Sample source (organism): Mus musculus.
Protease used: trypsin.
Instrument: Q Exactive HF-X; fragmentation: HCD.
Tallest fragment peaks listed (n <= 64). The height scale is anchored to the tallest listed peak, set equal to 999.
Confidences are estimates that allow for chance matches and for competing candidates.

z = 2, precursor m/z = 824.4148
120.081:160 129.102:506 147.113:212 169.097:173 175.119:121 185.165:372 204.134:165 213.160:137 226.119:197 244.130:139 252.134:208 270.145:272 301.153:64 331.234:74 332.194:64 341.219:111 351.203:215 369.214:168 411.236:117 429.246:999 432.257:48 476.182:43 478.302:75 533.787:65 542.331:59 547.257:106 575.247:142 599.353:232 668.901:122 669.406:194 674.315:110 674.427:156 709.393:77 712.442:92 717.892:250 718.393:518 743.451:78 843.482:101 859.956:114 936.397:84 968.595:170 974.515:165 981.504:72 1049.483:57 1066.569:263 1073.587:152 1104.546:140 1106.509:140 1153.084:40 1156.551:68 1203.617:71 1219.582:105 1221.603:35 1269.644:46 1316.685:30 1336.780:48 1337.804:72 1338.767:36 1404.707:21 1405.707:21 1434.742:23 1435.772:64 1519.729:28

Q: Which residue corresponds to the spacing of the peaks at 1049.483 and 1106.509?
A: Delta = 57.026; match: glycine (G) (residue mass 57.021).

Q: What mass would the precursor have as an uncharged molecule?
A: A neutral mass of 1646.815 Da follows from (m/z − 1.00728) × 2.

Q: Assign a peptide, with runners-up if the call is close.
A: KDCEVVMMIGLPGAGK (firm)

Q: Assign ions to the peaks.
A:
129.102	y1-H2O
147.113	y1
204.134	y2
226.119	b2-H2O
244.130	b2
332.194	y4
429.246	y5
476.182	b4
542.331	y6
547.257	a5
575.247	b5
599.353	y7
674.315	b6
712.442	y8
843.482	y9
936.397	b8
974.515	y10
1049.483	b9
1073.587	y11
1106.509	b10
1219.582	b11
1404.707	y14
1405.707	y14 isotope
1519.729	y15
Probable second peptide in the scan: DKGVLQDGEDVLVNVNMVDKER (3+, m/z 824.75): y1 175.119, b3 301.153, y3 432.257, y9 1104.546, b11 1156.551, y10 1203.617